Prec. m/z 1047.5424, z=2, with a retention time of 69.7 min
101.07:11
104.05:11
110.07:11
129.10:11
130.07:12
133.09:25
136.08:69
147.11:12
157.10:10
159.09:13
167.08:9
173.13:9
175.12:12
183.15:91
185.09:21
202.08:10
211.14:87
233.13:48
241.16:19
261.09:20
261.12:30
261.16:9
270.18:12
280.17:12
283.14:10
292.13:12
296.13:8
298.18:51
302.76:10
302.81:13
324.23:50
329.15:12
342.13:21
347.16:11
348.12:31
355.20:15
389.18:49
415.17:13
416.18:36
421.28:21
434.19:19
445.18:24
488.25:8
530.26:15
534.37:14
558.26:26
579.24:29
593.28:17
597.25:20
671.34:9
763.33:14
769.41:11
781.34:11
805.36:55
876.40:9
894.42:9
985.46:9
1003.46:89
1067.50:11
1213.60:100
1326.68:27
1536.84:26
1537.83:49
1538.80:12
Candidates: {"MESPIPILPLPTPDSETEK": 0.99}
Modifications: none
Matched intensity: 40%
Assigned peaks:
ion	m/z
y1	147.11
y5	593.28
y7	805.36
y9	1003.46
y11	1213.60
y12	1326.68
y14	1536.84
b2	261.09
b3	348.12
b4	445.18
b5	558.26
y1-18	129.10
y9-18	985.46
a5	530.26
int(SPI-18)	280.17
int(SPI)	298.18
int(IPI)	324.23
int(PIPI)	421.28
int(PIPIL)	534.37
Imm-M	104.05

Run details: The study covers Mus musculus and Rattus norvegicus. Digestion of the proteins employed trypsin. Ions fragmented via HCD.